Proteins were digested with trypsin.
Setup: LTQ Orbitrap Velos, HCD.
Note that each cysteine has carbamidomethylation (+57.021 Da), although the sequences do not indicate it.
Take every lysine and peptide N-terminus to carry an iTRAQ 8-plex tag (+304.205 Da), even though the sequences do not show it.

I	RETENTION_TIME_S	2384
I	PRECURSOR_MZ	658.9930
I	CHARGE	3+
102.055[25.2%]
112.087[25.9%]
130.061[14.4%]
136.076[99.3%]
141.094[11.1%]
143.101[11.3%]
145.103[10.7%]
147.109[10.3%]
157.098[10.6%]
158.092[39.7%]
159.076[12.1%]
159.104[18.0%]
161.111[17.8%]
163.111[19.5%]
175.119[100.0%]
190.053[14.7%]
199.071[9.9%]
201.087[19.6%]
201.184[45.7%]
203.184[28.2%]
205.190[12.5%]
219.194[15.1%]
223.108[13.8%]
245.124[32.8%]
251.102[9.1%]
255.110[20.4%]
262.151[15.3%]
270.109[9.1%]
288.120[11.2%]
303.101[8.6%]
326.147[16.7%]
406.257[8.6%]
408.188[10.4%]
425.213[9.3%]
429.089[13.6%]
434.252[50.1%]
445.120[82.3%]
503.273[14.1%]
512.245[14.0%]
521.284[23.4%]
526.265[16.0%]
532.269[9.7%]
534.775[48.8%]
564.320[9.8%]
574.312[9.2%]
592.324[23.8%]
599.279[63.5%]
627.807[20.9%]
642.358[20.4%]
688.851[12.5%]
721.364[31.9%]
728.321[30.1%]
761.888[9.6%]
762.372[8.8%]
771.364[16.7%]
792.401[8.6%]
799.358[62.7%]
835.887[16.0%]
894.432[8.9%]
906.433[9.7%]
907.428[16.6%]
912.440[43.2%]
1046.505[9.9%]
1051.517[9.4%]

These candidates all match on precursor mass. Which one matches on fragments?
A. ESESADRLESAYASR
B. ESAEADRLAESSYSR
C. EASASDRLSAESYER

B fits best. b and y ion matches: 5 for A, 19 for B and 4 for C.

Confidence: near certain
Annotated peaks:
* 175.119 = y1+
* 136.076 = Y immonium
* 599.279 = y5+
* 799.358 = y7+
* 434.252 = b1+
* 534.775 = y9++
* 912.440 = y8+
* 158.092 = y1-NH3+
* 245.124 = y2-NH3+
* 721.364 = b4+
* 728.321 = y6+
* 112.087 = R-NH3 immonium
* 102.055 = E immonium
* 592.324 = b3+
* 521.284 = b2+
* 627.807 = y11++
* 201.087 = int AE
* 771.364 = y14++
* 907.428 = b6+
* 526.265 = y9-NH3++
* 262.151 = y2+
* 503.273 = b2-H2O+
* 512.245 = y4+
* 223.108 = int SY-CO
* 688.851 = b10++
* 159.076 = int SA
* 288.120 = int SAE
* 408.188 = y3-NH3+
* 1046.505 = b7-NH3+
* 532.269 = b7++
* 1051.517 = y9-NH3+
* 425.213 = y3+
* 574.312 = b3-H2O+
* 270.109 = int SAE-H2O
* 251.102 = int SY
* 894.432 = y8-H2O+
* 406.257 = a1+
* 792.401 = b5+